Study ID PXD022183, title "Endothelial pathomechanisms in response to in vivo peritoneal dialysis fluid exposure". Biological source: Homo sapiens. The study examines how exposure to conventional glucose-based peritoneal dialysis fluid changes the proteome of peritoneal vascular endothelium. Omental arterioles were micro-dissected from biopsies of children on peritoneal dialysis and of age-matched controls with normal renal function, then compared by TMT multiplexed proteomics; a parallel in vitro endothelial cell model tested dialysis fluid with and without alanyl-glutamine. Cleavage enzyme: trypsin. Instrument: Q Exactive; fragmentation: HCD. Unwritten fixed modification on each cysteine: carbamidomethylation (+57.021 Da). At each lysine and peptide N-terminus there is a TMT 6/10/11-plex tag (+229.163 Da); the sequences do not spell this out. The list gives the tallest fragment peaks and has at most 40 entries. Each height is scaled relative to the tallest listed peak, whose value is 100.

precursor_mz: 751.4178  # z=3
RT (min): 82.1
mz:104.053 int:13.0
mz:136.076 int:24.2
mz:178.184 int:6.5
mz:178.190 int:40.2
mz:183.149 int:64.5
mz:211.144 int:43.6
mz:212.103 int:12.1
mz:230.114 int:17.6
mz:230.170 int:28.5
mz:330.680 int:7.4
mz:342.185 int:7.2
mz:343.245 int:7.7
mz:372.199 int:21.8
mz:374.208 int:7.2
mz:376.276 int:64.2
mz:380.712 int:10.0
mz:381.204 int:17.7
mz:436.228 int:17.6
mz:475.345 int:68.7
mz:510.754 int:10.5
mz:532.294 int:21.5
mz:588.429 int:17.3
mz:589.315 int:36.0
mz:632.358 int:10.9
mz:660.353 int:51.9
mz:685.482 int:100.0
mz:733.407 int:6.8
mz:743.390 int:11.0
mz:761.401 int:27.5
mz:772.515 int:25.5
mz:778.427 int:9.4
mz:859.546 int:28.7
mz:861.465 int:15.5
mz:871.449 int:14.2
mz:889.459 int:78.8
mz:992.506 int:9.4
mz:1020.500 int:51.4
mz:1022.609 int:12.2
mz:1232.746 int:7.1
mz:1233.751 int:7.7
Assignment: SSQGATQMPLYSSPIVK
ID confidence: very high, 99%
PTMs: only the fixed ones; Molecular formula: C94[13C]8H168N22[15N]2O30S; Error: +1.2 ppm; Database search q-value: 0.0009; Protein match: Hormone-sensitive lipase (LIPE, Q05469); Observed mass: 2251.232 Da; Stretches of unproven order: S1-Q3, P9-L10
What each peak is:
104.053: imm. M
136.076: imm. Y
183.149: internal PL-CO
211.144: internal PL
212.103: internal TQ-H2O
230.114: internal TQ
230.170: tag ion
342.185: internal MPL
343.245: y4^2
374.208: internal PLY
376.276: y1
475.345: y2
532.294: b3
588.429: y3
589.315: b4
632.358: a5
660.353: b5
685.482: y4
733.407: a6
743.390: b6-H2O
761.401: b6
772.515: y5
859.546: y6
861.465: a7
871.449: b7-H2O
889.459: b7
992.506: a8
1020.500: b8
1022.609: y7
1232.746: y9
1233.751: y9 13C